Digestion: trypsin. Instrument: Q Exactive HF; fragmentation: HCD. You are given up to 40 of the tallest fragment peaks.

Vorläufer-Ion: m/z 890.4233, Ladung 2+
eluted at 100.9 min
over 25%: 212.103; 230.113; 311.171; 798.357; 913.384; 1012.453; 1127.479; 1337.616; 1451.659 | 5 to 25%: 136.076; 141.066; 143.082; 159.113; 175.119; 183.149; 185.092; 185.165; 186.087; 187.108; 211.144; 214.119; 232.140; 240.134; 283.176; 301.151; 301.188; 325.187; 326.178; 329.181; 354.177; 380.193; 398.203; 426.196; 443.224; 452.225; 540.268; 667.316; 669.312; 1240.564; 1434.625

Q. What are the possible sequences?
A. AASVNPIDVDMSQGYGR, 0.99

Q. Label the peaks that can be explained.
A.
y12	1337.616
y10	1127.479
b3-H2O	212.103
y7	798.357
b3	230.113
y13	1451.659
y9	1012.453
y8	913.384
b4-H2O	311.171
int SV-CO	159.113
int PI-CO	183.149
b2	143.082
int SV	187.108
y11	1240.564
int SVN	301.151
y4	452.225
y6	667.316
y12++	669.312
y1	175.119
a4	301.188
y2	232.140
b5-NH3	426.196
imm. Y	136.076
int VN	214.119
b5	443.224
int NPI	325.187
int SVNP	398.203
int PI	211.144
int PIDVD	540.268
int QG	186.087
y13-NH3	1434.625
b4	329.181

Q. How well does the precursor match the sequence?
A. m/z calculated: 890.4202. Resulting error: +3.5 ppm.